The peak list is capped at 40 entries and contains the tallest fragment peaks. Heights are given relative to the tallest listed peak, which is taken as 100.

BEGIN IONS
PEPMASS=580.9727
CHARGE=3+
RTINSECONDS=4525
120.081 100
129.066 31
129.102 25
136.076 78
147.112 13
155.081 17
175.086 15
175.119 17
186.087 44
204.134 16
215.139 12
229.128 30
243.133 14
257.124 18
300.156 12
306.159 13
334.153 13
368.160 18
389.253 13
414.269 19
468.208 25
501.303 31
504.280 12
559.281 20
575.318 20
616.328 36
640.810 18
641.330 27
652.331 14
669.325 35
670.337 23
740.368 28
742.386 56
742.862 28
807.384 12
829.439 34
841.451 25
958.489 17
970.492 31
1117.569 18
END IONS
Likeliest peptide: EGALDLALEGGVDSPIGK (prob. 90%)
PTMs: none; Calculated mass: 1739.8941 Da; Share of listed intensity explained: 26%; Cleavages seen: 8 of 17; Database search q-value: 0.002; Organism: Bos taurus; Neutral mass: 1739.896 Da; Residues the ladder does not order: E1-A7, G10-V12, P15-I16
Interpreted peaks:
129.102 → y1-H2O
147.112 → y1
204.134 → y2
300.156 → y6-NH3²⁺
414.269 → y4
468.208 → b5-H2O
501.303 → y5
616.328 → y6
652.331 → b7-H2O
670.337 → b7
829.439 → y9
958.489 → y10
Likely interfering peptide: GAGAFGYFEVTHDITR, charge 3, m/z 580.95; its peaks: b2 129.066, y1 175.119, b3 186.087, b4 257.124, y5 641.330, y6 742.386, y7 841.451, y8 970.492

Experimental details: The sample was taken from Bos taurus. Conditions of this sample: strain: German Holstein; material: kidney cortex and medulla; medium: total mixed ration, 15% crude protein. Cleaved with trypsin. The spectra were recorded on Q Exactive HF.